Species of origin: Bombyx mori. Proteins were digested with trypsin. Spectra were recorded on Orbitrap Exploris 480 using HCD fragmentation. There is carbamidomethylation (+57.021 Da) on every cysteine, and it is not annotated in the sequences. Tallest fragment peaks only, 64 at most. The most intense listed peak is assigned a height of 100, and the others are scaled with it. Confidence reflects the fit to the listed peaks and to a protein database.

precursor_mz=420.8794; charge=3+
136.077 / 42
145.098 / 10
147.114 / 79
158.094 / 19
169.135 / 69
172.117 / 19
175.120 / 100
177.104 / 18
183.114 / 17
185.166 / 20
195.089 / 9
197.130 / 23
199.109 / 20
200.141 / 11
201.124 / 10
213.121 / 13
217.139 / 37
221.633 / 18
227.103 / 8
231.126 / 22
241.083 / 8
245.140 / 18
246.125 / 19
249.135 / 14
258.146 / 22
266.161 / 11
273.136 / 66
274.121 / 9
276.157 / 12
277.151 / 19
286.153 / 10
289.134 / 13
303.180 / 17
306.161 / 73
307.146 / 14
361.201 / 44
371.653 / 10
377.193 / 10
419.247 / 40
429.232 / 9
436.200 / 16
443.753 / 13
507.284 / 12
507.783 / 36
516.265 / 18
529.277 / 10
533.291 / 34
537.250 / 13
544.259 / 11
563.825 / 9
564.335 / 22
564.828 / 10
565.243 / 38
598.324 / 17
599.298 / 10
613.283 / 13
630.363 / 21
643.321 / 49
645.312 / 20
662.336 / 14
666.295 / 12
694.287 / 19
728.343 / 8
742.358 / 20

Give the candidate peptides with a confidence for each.
KHGFEENLMR
Assignment confidence: 99%

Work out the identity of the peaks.
175.120 y1
306.161 y2
419.247 y3
533.291 y4
645.312 y5-17
158.094 y1-17
516.265 y4-17
662.336 y5
249.135 b2-17
289.134 y2-17
266.161 b2
599.298 b5
728.343 b6

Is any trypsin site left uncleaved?
Yes: after K1 (1 in all).

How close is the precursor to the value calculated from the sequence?
Using the theoretical m/z of 420.8766, one obtains an error of +6.6 ppm.

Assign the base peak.
The peak at m/z 175.120 belongs to y1, i.e. the last residue (R), charge 1+.

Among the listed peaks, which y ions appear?
y1, y2, y3, y4 and y5.